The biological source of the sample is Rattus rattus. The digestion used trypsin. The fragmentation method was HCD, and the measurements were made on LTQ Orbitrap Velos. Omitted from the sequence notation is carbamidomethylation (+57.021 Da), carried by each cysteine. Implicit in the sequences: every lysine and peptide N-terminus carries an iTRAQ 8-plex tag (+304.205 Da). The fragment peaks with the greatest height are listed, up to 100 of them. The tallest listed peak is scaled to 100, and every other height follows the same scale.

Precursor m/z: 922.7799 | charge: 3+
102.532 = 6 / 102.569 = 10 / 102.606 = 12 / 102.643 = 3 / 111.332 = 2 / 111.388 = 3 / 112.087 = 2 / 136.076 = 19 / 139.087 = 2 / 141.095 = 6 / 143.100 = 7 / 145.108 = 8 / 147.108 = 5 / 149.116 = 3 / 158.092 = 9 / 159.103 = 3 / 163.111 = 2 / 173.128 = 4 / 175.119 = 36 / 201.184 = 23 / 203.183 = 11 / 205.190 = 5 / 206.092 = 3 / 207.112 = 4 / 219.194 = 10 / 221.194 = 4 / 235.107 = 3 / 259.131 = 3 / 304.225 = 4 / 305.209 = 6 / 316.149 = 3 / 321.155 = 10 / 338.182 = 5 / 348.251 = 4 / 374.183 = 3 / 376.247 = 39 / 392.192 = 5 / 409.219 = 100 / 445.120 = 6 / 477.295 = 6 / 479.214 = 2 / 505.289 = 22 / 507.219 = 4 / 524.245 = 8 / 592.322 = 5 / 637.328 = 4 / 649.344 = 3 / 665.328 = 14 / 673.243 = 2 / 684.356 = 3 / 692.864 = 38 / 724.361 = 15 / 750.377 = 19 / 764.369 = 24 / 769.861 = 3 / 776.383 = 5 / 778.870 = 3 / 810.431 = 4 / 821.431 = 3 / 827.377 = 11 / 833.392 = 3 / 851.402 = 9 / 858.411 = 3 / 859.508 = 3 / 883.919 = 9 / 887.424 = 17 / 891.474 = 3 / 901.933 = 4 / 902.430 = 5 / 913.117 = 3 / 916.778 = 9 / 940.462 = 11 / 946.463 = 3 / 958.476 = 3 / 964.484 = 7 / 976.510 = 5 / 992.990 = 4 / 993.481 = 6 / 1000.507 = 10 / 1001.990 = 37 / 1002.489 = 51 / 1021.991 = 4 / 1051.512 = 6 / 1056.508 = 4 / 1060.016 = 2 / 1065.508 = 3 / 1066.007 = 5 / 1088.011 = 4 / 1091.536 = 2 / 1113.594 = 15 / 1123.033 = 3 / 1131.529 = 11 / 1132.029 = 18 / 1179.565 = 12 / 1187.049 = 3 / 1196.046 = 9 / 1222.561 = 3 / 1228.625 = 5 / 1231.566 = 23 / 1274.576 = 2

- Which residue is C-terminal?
  R (arginine).

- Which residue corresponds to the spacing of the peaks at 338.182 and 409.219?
  The observed gap, 71.037, agrees with the residue mass of alanine (A), 71.037.

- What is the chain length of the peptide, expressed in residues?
  It contains 22 residues.

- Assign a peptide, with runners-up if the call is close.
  {"AESGDSLSSEDRDLLYSIDAYR": 0.99}

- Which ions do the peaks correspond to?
  112.087 = R-NH3 immonium | 136.076 = Y immonium | 158.092 = y1-NH3 | 175.119 = y1 | 207.112 = AY-CO internal | 235.107 = AY internal | 305.209 = cleaved tag | 316.149 = DSL internal | 321.155 = y2-NH3 | 338.182 = y2 | 348.251 = a1 | 376.247 = b1 | 392.192 = y3-NH3 | 409.219 = y3 | 477.295 = a2 | 479.214 = YSID internal | 505.289 = b2 | 507.219 = y4-NH3 | 524.245 = y4 | 592.322 = b3 | 637.328 = y5 | 649.344 = b4 | 684.356 = y11-NH3²⁺ | 692.864 = y11²⁺ | 724.361 = y6 | 750.377 = y12²⁺ | 764.369 = b5 | 769.861 = b12²⁺ | 827.377 = b13²⁺ | 833.392 = b6-H2O | 851.402 = b6 | 858.411 = y14²⁺ | 883.919 = b14²⁺ | 887.424 = y7 | 901.933 = y15²⁺ | 902.430 = y15²⁺+i | 916.778 = precursor-H2O³⁺ | 940.462 = b15²⁺ | 958.476 = y16²⁺ | 964.484 = b7 | 992.990 = y17-H2O²⁺ | 993.481 = y17-NH3²⁺ | 1000.507 = y8 | 1001.990 = y17²⁺ | 1002.489 = y17²⁺+i | 1021.991 = b16²⁺ | 1051.512 = b8 | 1056.508 = b17-H2O²⁺ | 1065.508 = b17²⁺ | 1066.007 = b17²⁺+i | 1088.011 = y19²⁺ | 1113.594 = y9 | 1131.529 = y20²⁺ | 1132.029 = y20²⁺+i | 1179.565 = b19²⁺ | 1187.049 = y21-H2O²⁺ | 1196.046 = y21²⁺ | 1228.625 = y10

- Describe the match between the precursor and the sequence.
  Error in ppm: -4.3 (calculated m/z 922.7839).